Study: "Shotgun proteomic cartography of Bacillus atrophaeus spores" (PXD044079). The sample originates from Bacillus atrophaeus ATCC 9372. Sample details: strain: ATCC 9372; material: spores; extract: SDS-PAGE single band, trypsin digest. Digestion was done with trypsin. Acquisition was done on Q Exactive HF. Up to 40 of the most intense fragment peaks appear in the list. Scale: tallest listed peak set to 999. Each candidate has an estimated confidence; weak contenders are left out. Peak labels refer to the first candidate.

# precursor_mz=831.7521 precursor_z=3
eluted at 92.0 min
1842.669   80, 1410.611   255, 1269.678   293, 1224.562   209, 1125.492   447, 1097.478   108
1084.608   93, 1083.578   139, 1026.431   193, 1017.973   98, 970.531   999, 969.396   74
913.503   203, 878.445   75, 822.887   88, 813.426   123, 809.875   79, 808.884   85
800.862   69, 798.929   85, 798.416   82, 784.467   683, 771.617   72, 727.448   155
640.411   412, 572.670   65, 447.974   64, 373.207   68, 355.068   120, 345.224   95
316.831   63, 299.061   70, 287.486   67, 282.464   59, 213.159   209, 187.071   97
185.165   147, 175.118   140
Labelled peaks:
175.12,y1 +R
345.22,y3 +AV
640.41,y6 +PVV
727.45,y7 +S
784.47,y8 +G
913.50,y9 +E
970.53,y10 +G
1269.68,y13 +GEL
969.40,b8
1026.43,b9 +G
1125.49,b10 +V
1224.56,b11 +V
1410.61,b13 +GE
187.07,int GE
Hits:
1) TRTFSDC[Carbamidomethyl]TGVVGELGEGSPVVAVR | 99%
Precursor error: +0.6 ppm
Bond coverage: 12 of 23
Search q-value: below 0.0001
Protein match: Amidohydrolase amhX (BATR1942_20150, A0ABM5M4H0)
Protein's organism: Bacillus atrophaeus
Measured neutral mass: 2492.234 Da
Residues the ladder does not order: T1-T8, G12-E13, P19-V21, A22-V23